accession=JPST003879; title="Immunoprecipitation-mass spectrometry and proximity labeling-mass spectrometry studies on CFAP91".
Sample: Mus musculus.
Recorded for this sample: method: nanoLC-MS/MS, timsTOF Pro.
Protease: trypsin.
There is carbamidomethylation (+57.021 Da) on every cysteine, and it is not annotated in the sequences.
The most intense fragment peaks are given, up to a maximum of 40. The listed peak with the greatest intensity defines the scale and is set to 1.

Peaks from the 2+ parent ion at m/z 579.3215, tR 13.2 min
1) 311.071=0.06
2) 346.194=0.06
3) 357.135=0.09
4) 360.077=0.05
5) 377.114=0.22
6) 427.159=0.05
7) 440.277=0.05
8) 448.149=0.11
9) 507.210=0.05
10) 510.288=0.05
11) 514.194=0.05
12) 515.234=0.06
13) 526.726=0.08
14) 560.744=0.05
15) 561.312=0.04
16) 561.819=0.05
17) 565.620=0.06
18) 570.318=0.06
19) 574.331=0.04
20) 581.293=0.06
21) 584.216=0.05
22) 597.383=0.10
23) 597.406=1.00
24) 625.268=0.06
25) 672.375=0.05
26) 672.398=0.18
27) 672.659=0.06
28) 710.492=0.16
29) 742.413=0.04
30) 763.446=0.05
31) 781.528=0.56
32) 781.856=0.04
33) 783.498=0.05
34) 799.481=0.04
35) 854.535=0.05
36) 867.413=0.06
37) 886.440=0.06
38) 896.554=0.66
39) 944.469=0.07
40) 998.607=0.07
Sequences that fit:
#1 CTDALPLLVR - 85%
Elemental formula: C50H88N14O15S | Monoisotopic mass: 1156.6274 Da | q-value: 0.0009 | Protein match: Importin-5 (Ipo5, Q8BKC5) | Peptide ends: one end was not made by the enzyme | Residues the ladder does not order: C1-T2, P6-R10
Annotated peaks:
597.406,y5
710.492,y6
781.528,y7
896.554,y8
377.114,b3
448.149,b4
570.318,prec-18(2+)